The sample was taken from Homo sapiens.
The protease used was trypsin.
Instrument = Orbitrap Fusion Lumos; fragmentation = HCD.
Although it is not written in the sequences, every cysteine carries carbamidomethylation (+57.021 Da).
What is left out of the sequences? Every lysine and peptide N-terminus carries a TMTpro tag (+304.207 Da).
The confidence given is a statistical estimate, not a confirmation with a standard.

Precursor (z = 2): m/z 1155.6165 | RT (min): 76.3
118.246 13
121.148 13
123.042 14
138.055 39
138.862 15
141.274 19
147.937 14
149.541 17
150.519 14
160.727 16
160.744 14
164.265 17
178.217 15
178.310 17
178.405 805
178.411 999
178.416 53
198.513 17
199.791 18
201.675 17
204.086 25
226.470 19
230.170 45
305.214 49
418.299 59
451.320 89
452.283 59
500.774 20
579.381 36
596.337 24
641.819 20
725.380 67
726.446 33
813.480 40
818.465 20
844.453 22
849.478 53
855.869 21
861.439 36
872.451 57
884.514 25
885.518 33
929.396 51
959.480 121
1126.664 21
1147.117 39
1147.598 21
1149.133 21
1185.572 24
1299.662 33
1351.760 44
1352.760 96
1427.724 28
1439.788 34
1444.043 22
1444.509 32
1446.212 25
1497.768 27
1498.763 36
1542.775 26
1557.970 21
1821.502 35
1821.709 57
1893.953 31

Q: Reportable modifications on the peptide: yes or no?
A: Negative.

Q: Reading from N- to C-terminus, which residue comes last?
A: Residue: lysine (K).

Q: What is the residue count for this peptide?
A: 15 residues in total.

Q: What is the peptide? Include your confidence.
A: FGSEFSPELQASFQK
Confidence: firm

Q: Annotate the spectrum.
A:
451.320 → y1+
579.381 → y2+
726.446 → y3+
813.480 → y4+
884.514 → y5+
1351.760 → y9+
452.283 → b1+
596.337 → b3+
725.380 → b4+
872.451 → b5+
959.480 → b6+
1185.572 → b8+
1497.768 → b11+
844.453 → a5+
1147.117 → precursor-NH3++
305.214 → intact tag
1498.763 → b11+ M+1

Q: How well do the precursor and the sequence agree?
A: Theoretical m/z = 1155.6167, thus error = -0.2 ppm.

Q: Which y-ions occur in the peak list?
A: y1, y2, y3, y4, y5 and y9.

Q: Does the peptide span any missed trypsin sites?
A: No missed cleavages.

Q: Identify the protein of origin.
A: Hemoglobin fetal subunit beta (P02081, Bos taurus), residues 117 to 131.